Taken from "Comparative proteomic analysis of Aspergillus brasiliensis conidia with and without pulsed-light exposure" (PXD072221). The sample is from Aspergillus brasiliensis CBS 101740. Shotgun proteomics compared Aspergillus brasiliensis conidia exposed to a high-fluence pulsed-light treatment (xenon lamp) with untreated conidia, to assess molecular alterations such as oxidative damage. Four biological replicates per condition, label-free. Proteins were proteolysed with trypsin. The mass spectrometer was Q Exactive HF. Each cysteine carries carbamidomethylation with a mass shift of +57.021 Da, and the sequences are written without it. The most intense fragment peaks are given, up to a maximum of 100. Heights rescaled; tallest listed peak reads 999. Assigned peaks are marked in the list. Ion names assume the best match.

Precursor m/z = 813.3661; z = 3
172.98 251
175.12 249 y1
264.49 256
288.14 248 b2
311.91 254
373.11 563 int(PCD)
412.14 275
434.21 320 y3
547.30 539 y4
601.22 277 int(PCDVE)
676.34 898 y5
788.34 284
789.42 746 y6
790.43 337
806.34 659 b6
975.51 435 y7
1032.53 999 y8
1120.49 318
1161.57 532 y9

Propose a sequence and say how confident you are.
TWEM(+15.99)ELPCDVEGWIEIVCR (confidence 99%)

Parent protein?
Oxidoreductase molybdopterin-binding domain-containing protein (ASPBRDRAFT_173972, A0A1L9UNY7), residues 468 to 486.

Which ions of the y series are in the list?
y1, y3, y4, y5, y6, y7, y8 and y9.

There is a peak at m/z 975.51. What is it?
The peak at m/z 975.51 comes from y7, that is, the last 7 residues (WIEIVCR), charge 1+.

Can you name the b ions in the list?
b2 and b6.